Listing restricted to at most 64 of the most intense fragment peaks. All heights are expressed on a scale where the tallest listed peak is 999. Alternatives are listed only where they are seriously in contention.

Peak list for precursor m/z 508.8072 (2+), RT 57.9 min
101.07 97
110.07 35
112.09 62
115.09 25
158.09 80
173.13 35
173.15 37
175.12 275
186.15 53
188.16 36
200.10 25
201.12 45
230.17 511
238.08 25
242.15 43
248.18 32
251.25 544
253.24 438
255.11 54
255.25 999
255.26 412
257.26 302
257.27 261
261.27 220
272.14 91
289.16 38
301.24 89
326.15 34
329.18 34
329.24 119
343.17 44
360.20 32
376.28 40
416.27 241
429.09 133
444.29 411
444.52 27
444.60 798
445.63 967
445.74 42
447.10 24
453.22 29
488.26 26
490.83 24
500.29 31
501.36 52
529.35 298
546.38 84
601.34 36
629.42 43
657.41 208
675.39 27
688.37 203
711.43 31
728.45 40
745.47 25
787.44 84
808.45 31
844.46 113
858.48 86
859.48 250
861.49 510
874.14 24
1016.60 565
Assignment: [+229.1629]-VSLQANR
Est. probability: 99%
Calculated monoisotopic mass: 1015.5977 Da
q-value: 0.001
Fragment annotation:
101.07 imm(Q)
112.09 imm(R-NH3)
158.09 y1-NH3
175.12 y1
230.17 cleaved tag
272.14 y2-NH3
289.16 y2
301.24 a1
329.24 b1
343.17 y3-NH3
360.20 y3
416.27 b2
488.26 y4
500.29 precursor-NH3++
501.36 a3
529.35 b3
601.34 y5
629.42 a4
657.41 b4
688.37 y6
711.43 b5-NH3
728.45 b5
1016.60 precursor

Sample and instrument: Species of origin: Cyprinodon variegatus. Experimental condition: run type: fraction series; material: liver; sex: male; TMT mix: 5 ethinyl estradiol 100 ng/L pools and 5 solvent control (DMSO) pools; time: 7 days exposure. Cleaved with trypsin. Tandem mass spectra were obtained on LTQ Orbitrap Elite.